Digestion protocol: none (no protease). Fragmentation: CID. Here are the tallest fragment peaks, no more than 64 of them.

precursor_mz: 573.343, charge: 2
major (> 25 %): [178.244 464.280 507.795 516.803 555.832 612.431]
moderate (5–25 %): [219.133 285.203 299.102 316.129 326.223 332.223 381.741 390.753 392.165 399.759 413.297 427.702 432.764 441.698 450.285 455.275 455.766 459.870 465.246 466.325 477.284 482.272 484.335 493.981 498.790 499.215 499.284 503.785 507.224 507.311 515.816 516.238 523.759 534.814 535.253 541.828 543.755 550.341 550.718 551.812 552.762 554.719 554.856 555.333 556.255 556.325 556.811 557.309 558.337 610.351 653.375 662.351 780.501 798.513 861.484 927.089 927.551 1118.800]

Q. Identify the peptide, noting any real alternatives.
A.
1. KRKAKWESL (almost certain, 99%)

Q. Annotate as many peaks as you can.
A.
mz,ion
219.133,y2
285.203,b2
316.129,internal WE
390.753,b6-H2O²⁺
399.759,b6²⁺
413.297,b3
455.275,b7-H2O²⁺
455.766,b7-NH3²⁺
464.280,b7²⁺
466.325,b4-H2O
484.335,b4
498.790,b8-H2O²⁺
499.284,b8-NH3²⁺
507.795,b8²⁺
612.431,b5
662.351,y5
780.501,b6-H2O
798.513,b6
861.484,y7
927.551,b7

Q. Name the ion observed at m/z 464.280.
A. Peak m/z 464.280 -> b7²⁺: the first 7 residues (KRKAKWE), charge 2+.

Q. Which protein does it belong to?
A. Endoribonuclease Dicer (DICER1, Q9UPY3), residues 1019 to 1027.